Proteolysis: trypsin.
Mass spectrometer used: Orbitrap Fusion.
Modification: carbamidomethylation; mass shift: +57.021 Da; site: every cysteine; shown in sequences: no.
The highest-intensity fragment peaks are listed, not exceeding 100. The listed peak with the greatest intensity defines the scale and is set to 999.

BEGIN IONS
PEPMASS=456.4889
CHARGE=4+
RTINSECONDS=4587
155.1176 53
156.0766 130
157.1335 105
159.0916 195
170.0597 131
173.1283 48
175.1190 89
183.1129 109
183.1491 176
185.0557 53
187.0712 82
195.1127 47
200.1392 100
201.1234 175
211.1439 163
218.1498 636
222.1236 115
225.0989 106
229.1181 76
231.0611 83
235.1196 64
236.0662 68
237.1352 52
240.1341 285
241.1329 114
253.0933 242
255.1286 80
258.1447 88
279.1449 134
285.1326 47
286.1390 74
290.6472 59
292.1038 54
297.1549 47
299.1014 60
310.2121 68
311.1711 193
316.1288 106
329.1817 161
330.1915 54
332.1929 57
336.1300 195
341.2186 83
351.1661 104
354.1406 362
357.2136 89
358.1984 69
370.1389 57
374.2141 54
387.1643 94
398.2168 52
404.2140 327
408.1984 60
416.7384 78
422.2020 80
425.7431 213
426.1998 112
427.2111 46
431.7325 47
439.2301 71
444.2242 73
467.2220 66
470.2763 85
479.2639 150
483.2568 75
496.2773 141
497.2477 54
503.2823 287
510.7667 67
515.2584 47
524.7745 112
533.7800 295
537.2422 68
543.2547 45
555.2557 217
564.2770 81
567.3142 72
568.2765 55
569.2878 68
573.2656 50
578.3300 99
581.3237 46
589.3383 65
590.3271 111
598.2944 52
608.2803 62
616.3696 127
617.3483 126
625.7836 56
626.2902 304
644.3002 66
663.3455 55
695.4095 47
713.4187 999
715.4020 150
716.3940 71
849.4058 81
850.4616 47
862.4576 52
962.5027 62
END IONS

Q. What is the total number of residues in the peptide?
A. A total of 16 residues.

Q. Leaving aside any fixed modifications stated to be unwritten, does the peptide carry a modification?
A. Negative.

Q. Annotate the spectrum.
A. y2 +AK (218.15), y4 +GE (404.21), y5 +V (503.28), y6 +L (616.37), y7 +P (713.42), y7^2+ (357.21), y8^2+ +H (425.74), y9^2+ +D (483.26), y10^2+ +T (533.78), y11^2+ +L (590.33), b2 +EK (258.14), b3 +W (444.22), b4 +E (573.27), b5 +A (644.30), y2-18 (200.14), y2-17 (201.12), y3-18 (329.18), y7-18 (695.41), y8-18^2+ (416.74), y10-18^2+ (524.77), b2-18 (240.13), b4-18 (555.26), b5-18 (626.29), internal PL-28 (183.15), internal GE (187.07), internal PL (211.14), internal DH-28 (225.10), internal HP (235.12), internal DH (253.09), internal VGE (286.14), internal PLV (310.21), internal WE (316.13), internal TDH-18 (336.13), internal TDH (354.14), internal WEA (387.16), internal LTDH (467.22), internal PLVGE (496.28), internal KWEA (515.26), internal PLVGEA (567.31), imm(W) (159.09)

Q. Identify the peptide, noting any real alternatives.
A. EKWEALTDHPLVGEAK [99%]
Probable co-eluting peptide: LDDGTFHVFNAK, 3+, precursor 455.23. Ions: b2 (229.12), y3 (332.19), y4 (479.26), y5 (578.33), y7 (862.46)